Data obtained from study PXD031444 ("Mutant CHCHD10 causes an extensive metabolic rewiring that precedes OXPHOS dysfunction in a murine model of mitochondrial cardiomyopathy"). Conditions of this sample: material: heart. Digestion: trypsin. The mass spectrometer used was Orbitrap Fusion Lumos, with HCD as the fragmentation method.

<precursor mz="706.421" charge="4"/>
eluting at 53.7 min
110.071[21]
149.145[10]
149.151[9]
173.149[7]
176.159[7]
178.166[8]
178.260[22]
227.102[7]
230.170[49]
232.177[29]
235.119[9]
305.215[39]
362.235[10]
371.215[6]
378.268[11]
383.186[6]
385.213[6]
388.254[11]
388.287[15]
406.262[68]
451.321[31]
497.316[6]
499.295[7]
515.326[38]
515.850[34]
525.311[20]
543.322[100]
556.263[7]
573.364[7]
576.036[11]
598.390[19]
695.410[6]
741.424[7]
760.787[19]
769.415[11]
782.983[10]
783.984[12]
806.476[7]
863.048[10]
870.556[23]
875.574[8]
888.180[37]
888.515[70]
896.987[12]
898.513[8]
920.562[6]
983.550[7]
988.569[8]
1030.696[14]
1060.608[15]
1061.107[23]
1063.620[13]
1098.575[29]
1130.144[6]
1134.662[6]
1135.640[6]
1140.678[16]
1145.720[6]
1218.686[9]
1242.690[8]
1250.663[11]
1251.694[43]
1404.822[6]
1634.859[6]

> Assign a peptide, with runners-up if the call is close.
[TMTpro]-THPETLDK[TMTpro]FDK[TMTpro]FK[TMTpro] (very strong)

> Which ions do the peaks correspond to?
immonium H 110.071, internal PE 227.102, internal HP 235.119, whole tag 305.215, a1 378.268, b4++ 385.213, b1 406.262, y1 451.321, a2 515.326, y3++ 515.850, b2-H2O 525.311, b2 543.322, internal PETLD 556.263, y4++ 573.364, y2 598.390, internal DK[TMTpro]F 695.410, a4 741.424, y11+++ 760.787, b4 769.415, y12+++ 806.476, y6++ 863.048, b10++ 896.987, y7++ 920.562, b6 983.550, internal PETLDK[TMTpro] 988.569, y3 1030.696, b7 1098.575, y11++ 1140.678, y4 1145.720

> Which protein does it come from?
Myoglobin (Mb, P04247), residues 36 to 48.

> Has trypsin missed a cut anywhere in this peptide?
The chain stayed uncut after K8 and K11, which makes 2.

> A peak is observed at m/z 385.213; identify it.
m/z 385.213 is labelled b4++, which refers to the first 4 residues (THPE), charge 2+.